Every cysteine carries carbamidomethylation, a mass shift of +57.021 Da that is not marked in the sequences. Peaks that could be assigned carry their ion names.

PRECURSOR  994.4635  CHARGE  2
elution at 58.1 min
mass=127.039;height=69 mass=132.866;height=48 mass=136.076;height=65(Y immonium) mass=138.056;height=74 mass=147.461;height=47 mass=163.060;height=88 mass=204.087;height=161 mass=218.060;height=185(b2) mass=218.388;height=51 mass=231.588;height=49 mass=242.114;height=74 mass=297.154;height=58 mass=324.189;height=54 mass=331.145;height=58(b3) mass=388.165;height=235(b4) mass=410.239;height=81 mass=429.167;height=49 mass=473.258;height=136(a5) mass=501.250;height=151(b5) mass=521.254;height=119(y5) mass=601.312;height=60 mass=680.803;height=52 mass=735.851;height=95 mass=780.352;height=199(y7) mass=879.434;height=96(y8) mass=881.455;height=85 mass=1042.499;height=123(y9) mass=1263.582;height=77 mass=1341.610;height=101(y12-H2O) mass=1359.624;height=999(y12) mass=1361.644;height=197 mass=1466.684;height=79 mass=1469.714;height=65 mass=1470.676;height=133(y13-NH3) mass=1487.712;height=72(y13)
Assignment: GCIGIQPGYYVCVGTESK - confident
Elemental formula: C86H134N22O28S2 | Theoretical neutral mass: 1986.9179 Da | Precursor mass error: -2.8 ppm | Bonds covered: 9 of 17 | Protein match: DNA, SC103 (AO090103000216, Q2TYJ8) | Residues: 167-184 | Observed mass: 1986.912 Da | Order not shown by the fragments: G1-C2, P7-Y9, C12-V13, G14-K18

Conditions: Species in the dataset: Lathyrus oleraceus and Aspergillus oryzae RIB40. Sample conditions: material: aqueous extract of colonized pea; time: 7 days; medium: whole yellow pea (solid-state fermentation). Proteolysis was carried out with trypsin. The instrument in this experiment was Orbitrap Exploris 480.